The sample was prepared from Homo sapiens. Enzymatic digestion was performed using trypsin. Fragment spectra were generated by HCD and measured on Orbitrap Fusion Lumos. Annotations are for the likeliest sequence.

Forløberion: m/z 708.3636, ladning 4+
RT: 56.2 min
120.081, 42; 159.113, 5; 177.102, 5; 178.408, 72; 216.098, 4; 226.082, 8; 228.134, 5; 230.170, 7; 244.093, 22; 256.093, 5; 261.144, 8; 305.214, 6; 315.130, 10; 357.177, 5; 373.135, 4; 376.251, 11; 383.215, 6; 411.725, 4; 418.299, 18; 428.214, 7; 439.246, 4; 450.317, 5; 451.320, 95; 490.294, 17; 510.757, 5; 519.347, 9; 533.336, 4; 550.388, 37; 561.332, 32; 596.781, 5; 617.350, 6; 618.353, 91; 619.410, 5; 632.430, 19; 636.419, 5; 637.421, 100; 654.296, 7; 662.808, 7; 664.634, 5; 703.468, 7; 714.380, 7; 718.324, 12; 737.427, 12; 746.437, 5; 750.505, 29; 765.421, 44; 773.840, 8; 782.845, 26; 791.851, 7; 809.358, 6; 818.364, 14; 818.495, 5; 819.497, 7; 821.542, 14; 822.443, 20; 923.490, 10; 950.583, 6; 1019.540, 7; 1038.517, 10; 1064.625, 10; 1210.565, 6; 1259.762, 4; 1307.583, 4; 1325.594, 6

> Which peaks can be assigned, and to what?
451.320 y1, 550.388 y2, 637.421 y3, 750.505 y4, 821.542 y5, 950.583 y6, 1064.625 y7, 376.251 b1, 490.294 b3, 561.332 b4, 618.353 b5, 765.421 b6, 822.443 b7, 923.490 b8, 1038.517 b9, 1210.565 b11, 1325.594 b12, 619.410 y3-H2O, 1307.583 b12-H2O, 533.336 a4, 737.427 a6, 216.098 int. DQ-CO, 228.134 int. IN, 244.093 int. DQ, 315.130 int. NEA, 357.177 int. INE, 373.135 int. DQE, 428.214 int. EAIN, 120.081 Imm-F, 305.214 intact tag

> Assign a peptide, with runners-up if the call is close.
1) [TMTpro]-AGGAGFGTDGDDQEAINEAISVK[TMTpro]	almost certain

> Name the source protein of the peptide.
NAD-dependent protein deacetylase sirtuin-1 (SIRT1, Q96EB6), residues 712 to 734.

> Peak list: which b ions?
b1, b3, b4, b5, b6, b7, b8, b9, b11 and b12.